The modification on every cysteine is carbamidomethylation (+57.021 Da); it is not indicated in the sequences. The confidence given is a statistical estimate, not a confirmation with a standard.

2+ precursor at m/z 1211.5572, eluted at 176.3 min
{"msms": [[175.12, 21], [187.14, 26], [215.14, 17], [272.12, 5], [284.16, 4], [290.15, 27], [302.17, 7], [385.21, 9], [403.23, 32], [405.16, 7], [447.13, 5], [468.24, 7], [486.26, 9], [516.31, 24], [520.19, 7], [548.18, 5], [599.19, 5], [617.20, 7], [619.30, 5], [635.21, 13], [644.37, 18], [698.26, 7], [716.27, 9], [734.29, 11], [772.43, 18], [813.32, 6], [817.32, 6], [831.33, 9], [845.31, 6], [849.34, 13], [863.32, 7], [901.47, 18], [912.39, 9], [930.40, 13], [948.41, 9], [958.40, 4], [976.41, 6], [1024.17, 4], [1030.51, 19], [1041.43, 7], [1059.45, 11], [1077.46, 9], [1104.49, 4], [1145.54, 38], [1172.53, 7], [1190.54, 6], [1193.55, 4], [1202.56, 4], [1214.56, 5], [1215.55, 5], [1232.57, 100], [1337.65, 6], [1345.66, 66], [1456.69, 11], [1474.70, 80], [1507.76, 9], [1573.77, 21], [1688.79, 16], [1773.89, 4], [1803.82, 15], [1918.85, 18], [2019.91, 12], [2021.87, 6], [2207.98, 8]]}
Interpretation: TISTTDDDVELSDEEQQLLDR
Conf.: confident, 99%
Modifications: none | Chemical formula: C98H160N26O45 | Monoisotopic mass: 2421.1031 Da | Intensity explained: 81% | Bond coverage: 18 of 20
Assignments: y1 175.12, a2 187.14, b2 215.14, b3-H2O 284.16, y2 290.15, b3 302.17, b4-H2O 385.21, y3 403.23, internal-STTD 405.16, internal-TDDD 447.13, b5-H2O 486.26, y4 516.31, b6 619.30, y5 644.37, y6 772.43, b8-H2O 831.33, b8 849.34, y7 901.47, b9-H2O 930.40, b9 948.41, y8 1030.51, b10-H2O 1059.45, b10 1077.46, y19²⁺ 1104.49, y9 1145.54, b11-H2O 1172.53, b11 1190.54, y10-H2O 1214.56, y10-NH3 1215.55, y10 1232.57, y11 1345.66, y12-H2O 1456.69, y12 1474.70, y13 1573.77, y14 1688.79, y15 1803.82, y16 1918.85, y19 2207.98

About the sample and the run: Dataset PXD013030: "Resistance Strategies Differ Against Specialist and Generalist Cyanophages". Digestion of the proteins employed trypsin. Fragmentation by HCD; spectra measured on Q Exactive.